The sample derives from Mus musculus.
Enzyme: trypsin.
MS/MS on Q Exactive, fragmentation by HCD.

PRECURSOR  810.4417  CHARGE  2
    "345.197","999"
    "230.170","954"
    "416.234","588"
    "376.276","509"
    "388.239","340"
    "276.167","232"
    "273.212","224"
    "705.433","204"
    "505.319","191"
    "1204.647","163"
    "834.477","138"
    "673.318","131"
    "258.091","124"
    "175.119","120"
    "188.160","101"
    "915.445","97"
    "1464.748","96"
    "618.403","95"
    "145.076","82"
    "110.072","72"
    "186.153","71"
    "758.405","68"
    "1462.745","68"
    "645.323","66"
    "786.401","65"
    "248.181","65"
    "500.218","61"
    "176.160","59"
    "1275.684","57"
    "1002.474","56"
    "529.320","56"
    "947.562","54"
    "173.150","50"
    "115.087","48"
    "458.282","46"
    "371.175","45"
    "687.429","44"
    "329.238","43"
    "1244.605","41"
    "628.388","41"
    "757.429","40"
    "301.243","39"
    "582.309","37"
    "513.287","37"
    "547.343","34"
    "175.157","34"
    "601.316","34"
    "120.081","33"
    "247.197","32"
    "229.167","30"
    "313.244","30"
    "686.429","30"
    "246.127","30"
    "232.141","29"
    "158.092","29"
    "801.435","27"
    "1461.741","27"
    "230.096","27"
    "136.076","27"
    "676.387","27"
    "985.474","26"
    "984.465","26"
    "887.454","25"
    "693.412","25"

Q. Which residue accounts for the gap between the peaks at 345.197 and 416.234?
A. A difference of 71.037 is observed; it matches alanine (A), residue mass 71.037.

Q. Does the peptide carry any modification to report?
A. Reportable modification: yes; a TMT 6/10/11-plex tag on the N-terminus, carbamidomethylation on C4 and a TMT 6/10/11-plex tag on K10.

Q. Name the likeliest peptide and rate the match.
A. (tmt)-DAPC(cam)IESLEK(tmt)
ID confidence: almost certain, 99%

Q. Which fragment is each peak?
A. b1 (345.197) | whole tag (230.170) | b2 (416.234) | y1 (376.276) | a2 (388.239) | y4 (705.433) | y2 (505.319) | y8 (1204.647) | y5 (834.477) | b4 (673.318) | PC(cam) internal (258.091) | b6 (915.445) | y3 (618.403) | a5 (758.405) | a4 (645.323) | b5 (786.401) | PC(cam)IE internal (500.218) | y9 (1275.684) | b7 (1002.474) | y6 (947.562) | PC(cam)I internal (371.175) | y4-H2O (687.429) | b9 (1244.605) | b3 (513.287) | p-H2O++ (801.435) | PC(cam)-CO internal (230.096) | b7-H2O 13C (985.474) | b7-H2O (984.465) | a6 (887.454)

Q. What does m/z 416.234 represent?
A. Identity of m/z 416.234: b2 - the first 2 residues (DA), charge 1+.

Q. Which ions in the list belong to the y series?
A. y1, y2, y3, y4, y5, y6, y8 and y9.